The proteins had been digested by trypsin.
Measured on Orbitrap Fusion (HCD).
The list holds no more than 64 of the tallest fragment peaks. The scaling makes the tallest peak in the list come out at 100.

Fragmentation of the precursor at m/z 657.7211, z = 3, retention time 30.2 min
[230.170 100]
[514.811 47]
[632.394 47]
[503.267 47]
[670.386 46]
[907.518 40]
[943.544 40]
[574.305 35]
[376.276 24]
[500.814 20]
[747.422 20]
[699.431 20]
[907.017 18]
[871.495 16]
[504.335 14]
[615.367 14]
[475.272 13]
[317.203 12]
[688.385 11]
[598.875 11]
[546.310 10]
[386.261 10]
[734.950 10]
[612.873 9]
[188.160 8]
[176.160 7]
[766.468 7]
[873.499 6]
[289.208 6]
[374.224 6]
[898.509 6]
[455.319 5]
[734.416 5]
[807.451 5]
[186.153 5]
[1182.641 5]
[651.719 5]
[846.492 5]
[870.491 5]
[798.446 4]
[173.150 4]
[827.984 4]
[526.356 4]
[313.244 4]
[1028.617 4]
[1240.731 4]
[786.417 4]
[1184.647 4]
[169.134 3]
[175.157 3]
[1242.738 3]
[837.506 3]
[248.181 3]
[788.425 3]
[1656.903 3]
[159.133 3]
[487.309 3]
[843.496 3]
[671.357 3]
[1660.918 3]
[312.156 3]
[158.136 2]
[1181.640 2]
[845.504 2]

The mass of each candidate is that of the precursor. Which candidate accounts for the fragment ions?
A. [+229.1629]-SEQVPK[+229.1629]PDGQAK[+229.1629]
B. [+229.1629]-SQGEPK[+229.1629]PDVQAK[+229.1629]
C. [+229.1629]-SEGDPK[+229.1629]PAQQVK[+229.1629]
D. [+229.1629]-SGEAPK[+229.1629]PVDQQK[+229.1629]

Chosen: D ([+229.1629]-SGEAPK[+229.1629]PVDQQK[+229.1629]). b and y ions matched: 10 for A, 4 for B, 6 for C and 20 for D.

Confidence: 99%
Annotation: 230.170 intact tag, 514.811 b6++, 632.394 y3, 503.267 b3, 670.386 b9++, 943.544 y6, 574.305 b4, 376.276 y1, 747.422 y4, 699.431 y8++, 504.335 y2, 615.367 y3-NH3, 475.272 a3, 317.203 b1, 546.310 a4, 734.950 y9++, 612.873 b8++, 766.468 int PK[+229.1629]PVD, 289.208 a1, 374.224 b2, 455.319 int PK[+229.1629], 734.416 b10++, 651.719 precursor-H2O+++, 846.492 y5, 798.446 b11++, 827.984 y11++, 526.356 int APK[+229.1629], 1028.617 b6, 487.309 y2-NH3, 671.357 b5, 312.156 int PVD